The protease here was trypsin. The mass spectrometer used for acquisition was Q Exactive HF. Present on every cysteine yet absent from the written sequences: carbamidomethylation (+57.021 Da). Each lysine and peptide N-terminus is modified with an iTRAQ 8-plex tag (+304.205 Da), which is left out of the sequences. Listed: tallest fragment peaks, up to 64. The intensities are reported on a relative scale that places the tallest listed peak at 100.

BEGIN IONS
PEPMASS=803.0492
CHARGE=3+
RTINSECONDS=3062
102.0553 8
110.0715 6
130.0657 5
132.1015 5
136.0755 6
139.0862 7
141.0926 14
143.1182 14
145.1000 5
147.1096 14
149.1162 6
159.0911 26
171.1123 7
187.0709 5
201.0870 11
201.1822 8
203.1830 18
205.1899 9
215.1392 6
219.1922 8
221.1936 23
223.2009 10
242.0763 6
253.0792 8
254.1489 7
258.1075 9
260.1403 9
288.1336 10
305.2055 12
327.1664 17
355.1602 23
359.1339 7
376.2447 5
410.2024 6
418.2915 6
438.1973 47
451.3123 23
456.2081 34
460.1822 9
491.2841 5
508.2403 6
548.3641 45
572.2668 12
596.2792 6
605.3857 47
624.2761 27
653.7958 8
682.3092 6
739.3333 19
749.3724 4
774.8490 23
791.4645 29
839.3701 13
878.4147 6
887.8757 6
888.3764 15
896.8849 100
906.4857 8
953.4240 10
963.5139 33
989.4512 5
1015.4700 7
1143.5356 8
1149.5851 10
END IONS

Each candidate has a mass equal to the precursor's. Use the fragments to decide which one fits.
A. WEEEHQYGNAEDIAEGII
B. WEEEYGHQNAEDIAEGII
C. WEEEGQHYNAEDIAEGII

Answer: A
b and y ions with a match: 15 for A, 10 for B and 10 for C.

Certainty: high
Peak labels: {"132.1015": "y1 +I", "491.2841": "b1 +W", "749.3724": "b3 +EE", "878.4147": "b4 +E", "1015.4700": "b5 +H", "508.2403": "b5++", "1143.5356": "b6 +Q", "572.2668": "b6++", "653.7958": "b7++ +Y", "682.3092": "b8++ +G", "739.3333": "b9++ +N", "774.8490": "b10++ +A", "839.3701": "b11++ +E", "896.8849": "b12++ +D", "953.4240": "b13++ +I", "887.8757": "b12-H2O++", "888.3764": "b12-NH3++", "258.1075": "internal AEG", "102.0553": "immonium E", "110.0715": "immonium H", "136.0755": "immonium Y", "159.0911": "immonium W"}